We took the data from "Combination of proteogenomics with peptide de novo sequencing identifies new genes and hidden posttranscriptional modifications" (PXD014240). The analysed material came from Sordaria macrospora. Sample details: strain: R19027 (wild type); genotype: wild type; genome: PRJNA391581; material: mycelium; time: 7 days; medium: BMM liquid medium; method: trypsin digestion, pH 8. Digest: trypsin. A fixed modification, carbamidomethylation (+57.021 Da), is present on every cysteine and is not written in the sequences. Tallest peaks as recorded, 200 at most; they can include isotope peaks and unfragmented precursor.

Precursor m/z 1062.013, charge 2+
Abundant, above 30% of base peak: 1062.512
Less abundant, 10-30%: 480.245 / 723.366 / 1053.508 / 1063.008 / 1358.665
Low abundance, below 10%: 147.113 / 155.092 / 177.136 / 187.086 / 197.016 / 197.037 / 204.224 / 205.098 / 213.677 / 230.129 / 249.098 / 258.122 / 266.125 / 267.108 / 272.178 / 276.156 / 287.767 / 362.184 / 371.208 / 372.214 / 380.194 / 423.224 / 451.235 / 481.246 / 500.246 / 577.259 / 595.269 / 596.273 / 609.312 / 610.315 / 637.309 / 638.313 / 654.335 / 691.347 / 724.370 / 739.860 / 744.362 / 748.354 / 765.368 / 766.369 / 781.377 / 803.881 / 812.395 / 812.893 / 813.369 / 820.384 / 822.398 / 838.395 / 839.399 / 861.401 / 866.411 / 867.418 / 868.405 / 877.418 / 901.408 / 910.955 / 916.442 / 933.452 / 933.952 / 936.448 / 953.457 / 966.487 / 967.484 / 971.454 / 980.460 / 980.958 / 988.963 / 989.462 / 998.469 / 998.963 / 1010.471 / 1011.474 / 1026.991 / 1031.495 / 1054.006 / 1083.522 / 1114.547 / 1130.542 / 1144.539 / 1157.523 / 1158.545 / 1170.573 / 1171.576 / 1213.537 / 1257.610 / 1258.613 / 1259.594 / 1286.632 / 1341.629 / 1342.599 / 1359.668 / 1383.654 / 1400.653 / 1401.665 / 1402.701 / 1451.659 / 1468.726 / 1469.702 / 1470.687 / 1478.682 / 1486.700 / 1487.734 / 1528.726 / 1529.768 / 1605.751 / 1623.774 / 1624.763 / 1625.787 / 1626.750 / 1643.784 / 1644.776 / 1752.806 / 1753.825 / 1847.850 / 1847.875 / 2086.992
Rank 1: AWLEHQTSGFKDKDGFEK (secure)
PTMs: none
Formula: C96H139N25O30
Theoretical neutral mass: 2122.0120 Da
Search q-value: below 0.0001
Protein match: Alpha-1,4 glucan phosphorylase (SMACR_09126, A0A8S8ZGG3)
Location: 65-82
Taxon: Sordaria macrospora
Matched peaks:
147.113 y1+
205.098 GF internal
230.129 a2+
249.098 EH-H2O internal
258.122 b2+
266.125 HQ internal
267.108 EH internal
276.156 y2+
362.184 LEH-H2O internal
371.208 b3+
372.214 b3+ isotope
380.194 LEH internal
423.224 y3+
480.245 y4+
481.246 y4+ isotope
500.246 b4+
577.259 y5-H2O+
595.269 y5+
596.273 y5+ isotope
609.312 a5+
610.315 a5+ isotope
637.309 b5+
638.313 b5+ isotope
723.366 y6+
724.370 y6+ isotope
748.354 b6-NH3+
765.368 b6+
766.369 b6+ isotope
803.881 y14-NH3++
812.395 y14++
820.384 y7-H2O+
822.398 b14++
838.395 y7+
839.399 y7+ isotope
866.411 b7+
867.418 b7+ isotope
868.405 y15-NH3++
933.452 y16++
953.457 b8+
966.487 y8+
967.484 y8+ isotope
980.460 b17-NH3++
980.958 b17-NH3++ isotope
988.963 b17++
1010.471 b9+
1011.474 b9+ isotope
1053.508 precursor-NH3++
1054.006 precursor-NH3++ isotope
1157.523 b10+
1170.573 y10+
1171.576 y10+ isotope
1257.610 y11+
1258.613 y11+ isotope
1341.629 y12-NH3+
1358.665 y12+
1359.668 y12+ isotope
1383.654 b12-NH3+
1400.653 b12+
1468.726 y13-H2O+
1469.702 y13-NH3+
1486.700 y13+
1528.726 b13+
1605.751 y14-H2O+
1623.774 y14+
1625.787 b14-H2O+
1626.750 b14-NH3+
1643.784 b14+
1752.806 y15+
1847.875 b16+